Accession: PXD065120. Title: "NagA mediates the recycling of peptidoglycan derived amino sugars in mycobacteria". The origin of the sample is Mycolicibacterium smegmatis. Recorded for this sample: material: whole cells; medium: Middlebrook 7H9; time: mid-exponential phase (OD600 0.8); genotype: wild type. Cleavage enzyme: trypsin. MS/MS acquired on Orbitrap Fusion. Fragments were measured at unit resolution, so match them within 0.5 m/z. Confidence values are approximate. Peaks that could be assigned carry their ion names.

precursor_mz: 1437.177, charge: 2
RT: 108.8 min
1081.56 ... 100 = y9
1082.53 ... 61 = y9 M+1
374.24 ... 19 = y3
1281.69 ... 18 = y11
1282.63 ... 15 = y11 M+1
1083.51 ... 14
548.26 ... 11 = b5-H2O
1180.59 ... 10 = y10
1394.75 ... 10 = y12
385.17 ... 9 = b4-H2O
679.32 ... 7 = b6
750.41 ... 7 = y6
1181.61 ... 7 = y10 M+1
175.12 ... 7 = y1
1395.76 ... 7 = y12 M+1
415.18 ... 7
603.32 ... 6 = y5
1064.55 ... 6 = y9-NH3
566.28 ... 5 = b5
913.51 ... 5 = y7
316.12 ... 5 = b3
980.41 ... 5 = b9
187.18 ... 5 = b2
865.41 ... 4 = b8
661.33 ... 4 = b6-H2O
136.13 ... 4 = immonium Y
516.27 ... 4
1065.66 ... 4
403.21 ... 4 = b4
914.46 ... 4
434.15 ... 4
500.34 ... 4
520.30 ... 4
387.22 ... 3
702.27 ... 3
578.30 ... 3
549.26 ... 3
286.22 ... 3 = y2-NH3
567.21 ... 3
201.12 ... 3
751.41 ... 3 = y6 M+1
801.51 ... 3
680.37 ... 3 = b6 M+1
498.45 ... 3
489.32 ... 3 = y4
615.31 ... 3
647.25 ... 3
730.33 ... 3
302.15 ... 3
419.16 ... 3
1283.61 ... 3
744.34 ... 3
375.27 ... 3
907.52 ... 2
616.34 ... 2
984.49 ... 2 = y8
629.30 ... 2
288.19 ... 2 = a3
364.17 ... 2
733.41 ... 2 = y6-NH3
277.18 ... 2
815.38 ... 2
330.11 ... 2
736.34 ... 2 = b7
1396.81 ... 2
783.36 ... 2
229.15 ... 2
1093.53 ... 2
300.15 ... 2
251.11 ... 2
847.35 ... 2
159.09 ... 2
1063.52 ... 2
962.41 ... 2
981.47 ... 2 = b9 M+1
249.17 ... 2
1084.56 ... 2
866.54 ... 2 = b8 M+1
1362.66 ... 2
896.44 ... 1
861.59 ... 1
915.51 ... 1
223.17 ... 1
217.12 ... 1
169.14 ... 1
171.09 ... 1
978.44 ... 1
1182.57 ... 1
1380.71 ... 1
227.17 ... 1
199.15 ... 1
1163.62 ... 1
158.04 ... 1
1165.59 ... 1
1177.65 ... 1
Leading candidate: DAESYLGEDITDAVITVPAYFNDAQR (0.99)
Modifications: none | Molecular formula: C126H189N31O46 | Share of listed intensity explained: 71% | Cleavages seen: 19 of 25 | Source protein: Chaperone protein DnaK (dnaK, A0QQC8) | Location: 102-127 | Order not fixed by the main ion series: D1-A2, I10-V14, A24-Q25